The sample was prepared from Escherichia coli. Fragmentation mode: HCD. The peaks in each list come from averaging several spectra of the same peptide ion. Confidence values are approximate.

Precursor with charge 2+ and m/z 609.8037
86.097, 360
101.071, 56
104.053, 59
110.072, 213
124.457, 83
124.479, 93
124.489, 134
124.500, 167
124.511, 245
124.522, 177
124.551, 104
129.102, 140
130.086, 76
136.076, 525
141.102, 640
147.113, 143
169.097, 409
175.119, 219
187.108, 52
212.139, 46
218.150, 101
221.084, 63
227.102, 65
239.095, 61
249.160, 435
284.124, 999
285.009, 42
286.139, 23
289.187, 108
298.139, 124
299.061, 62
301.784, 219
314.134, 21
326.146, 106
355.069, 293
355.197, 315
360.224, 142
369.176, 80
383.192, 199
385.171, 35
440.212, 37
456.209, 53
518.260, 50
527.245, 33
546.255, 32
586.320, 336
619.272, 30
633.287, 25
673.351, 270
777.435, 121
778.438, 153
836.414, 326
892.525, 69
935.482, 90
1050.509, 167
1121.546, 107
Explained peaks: 147.113 (y1 +K); 218.150 (y2 +A); 289.187 (y3 +A); 360.224 (y4 +A); 586.320 (y6 +PE); 673.351 (y7 +S); 836.414 (y8 +Y); 935.482 (y9 +V); 1050.509 (y10 +D); 1121.546 (y11 +A); 169.097 (b2 +PA); 284.124 (b3 +D); 383.192 (b4 +V); 546.255 (b5 +Y); 633.287 (b6 +S); 129.102 (y1-H2O); 130.086 (y1-NH3); 141.102 (a2); 355.197 (a4); 518.260 (a5); 227.102 (int. PE); 286.139 (int. ADV); 298.139 (int. PEA); 314.134 (int. SPE); 369.176 (int. PEAA); 385.171 (int. SPEA); 440.212 (int. PEAAA); 136.076 (imm. Y)
Suggested sequence: PADVYSPEAAAK, 99%
Molecular formula: C54H83N13O19 | Monoisotopic mass: 1217.5928 Da | Protein: Aerobic respiration control sensor protein ArcB (arcB, P0AEC3)